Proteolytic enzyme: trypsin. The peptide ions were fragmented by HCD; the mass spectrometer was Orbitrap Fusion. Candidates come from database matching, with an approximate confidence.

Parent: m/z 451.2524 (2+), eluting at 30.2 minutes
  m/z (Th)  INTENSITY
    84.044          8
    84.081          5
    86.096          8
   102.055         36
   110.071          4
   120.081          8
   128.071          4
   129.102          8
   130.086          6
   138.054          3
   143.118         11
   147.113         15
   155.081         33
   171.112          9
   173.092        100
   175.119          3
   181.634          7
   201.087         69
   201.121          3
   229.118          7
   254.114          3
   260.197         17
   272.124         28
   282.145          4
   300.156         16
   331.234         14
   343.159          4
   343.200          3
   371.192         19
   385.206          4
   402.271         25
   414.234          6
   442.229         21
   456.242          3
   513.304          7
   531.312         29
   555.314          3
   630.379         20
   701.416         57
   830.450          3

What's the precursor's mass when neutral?
Subtract 1.00728 from the m/z and multiply the result by 2: 900.490 Da.

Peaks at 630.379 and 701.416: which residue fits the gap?
The match is alanine (A): gap 71.037, residue mass 71.037.

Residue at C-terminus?
The residue is lysine (K).

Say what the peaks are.
y1	147.113
y2	260.197
y3	331.234
y4	402.271
y5	531.312
y6	630.379
y7	701.416
b2	201.087
b3	272.124
b4	371.192
y1-H2O	129.102
y1-NH3	130.086
y5-H2O	513.304
b3-H2O	254.114
a2	173.092
a4	343.200
internal AV-CO	143.118
internal AV	171.112
internal VE	229.118
internal EAV-H2O	282.145
internal EAV	300.156
internal EAAL	385.206
immonium E-H2O	84.044
immonium K-NH3	84.081
immonium L/I	86.096
immonium E	102.055

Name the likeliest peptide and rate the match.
{"AEAVEAALK": 0.99}

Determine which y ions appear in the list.
y1, y2, y3, y4, y5, y6 and y7.

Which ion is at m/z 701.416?
What appears at m/z 701.416 is y7, namely the last 7 residues (AVEAALK), charge 1+.

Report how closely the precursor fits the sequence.
The error is -1.6 ppm, given a calculated m/z of 451.2531.

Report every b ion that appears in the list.
b2, b3 and b4.